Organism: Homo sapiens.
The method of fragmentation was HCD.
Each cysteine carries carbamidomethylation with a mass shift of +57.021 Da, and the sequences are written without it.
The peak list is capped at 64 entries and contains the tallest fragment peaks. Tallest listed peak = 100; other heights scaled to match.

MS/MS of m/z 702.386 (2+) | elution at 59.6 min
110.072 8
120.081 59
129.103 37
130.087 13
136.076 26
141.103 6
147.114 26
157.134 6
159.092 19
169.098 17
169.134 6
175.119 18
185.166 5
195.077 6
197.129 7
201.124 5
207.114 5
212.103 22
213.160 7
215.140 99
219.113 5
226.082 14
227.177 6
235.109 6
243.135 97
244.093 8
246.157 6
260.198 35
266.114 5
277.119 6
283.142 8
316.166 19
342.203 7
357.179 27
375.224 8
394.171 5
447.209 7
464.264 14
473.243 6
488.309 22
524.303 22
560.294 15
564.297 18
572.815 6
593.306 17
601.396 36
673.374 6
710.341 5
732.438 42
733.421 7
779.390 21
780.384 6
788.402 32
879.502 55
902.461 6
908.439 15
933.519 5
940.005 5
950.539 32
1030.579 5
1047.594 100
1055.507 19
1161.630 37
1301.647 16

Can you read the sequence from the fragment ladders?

Precursor m/z 702.386 at 2+ works out to 1402.757 Da neutral mass.

The y series goes from the C-terminus, and its starting value is water plus a proton (19.018):
y1 147.114: +128.096 = K
y2 260.198: +113.084 = L/I
y3 375.224: +115.026 = D
y4 488.309: +113.085 = L/I
y5 601.396: +113.087 = L/I
y6 732.438: +131.042 = M
y7 879.502: +147.064 = F
y8 950.539: +71.037 = A
y9 1047.594: +97.055 = P
y10 1161.630: +114.036 = N
The last y ion falls 242.13 short of MH+, which corresponds to a gap that fits E + L/I, or K + N (order open)

b ions read from the N-terminal end; the starting point is a proton (1.007):
b2 243.135: +242.128 = a gap that fits E + L/I, or K + N (order open)
b3 357.179: +114.044 = N

So far the sequence reads <242.128>NPAFMLLDLK, with masses in place of the unread parts. Leu and Ile weigh the same, so both are written L.

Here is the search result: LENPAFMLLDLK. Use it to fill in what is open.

242.128 Da is LE, whose residues add up to 242.127.
Peptide mass: 1402.753 Da (calculated).

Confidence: 0.99
Peak annotations:
147.114 y1
260.198 y2
375.224 y3
488.309 y4
601.396 y5
732.438 y6
879.502 y7
950.539 y8
1047.594 y9
524.303 y9²⁺
1161.630 y10
243.135 b2
357.179 b3
129.103 y1-H2O
130.087 y1-NH3
933.519 y8-NH3
1030.579 y9-NH3
572.815 y10-NH3²⁺
215.140 a2
141.103 int PA-CO
169.098 int PA
212.103 int NP
219.113 int AF
226.082 int EN-H2O
227.177 int LL
244.093 int EN
283.142 int NPA
316.166 int PAF
342.203 int LLD
447.209 int PAFM
473.243 int MLLD
560.294 int PAFML
673.374 int PAFMLL
120.081 immonium F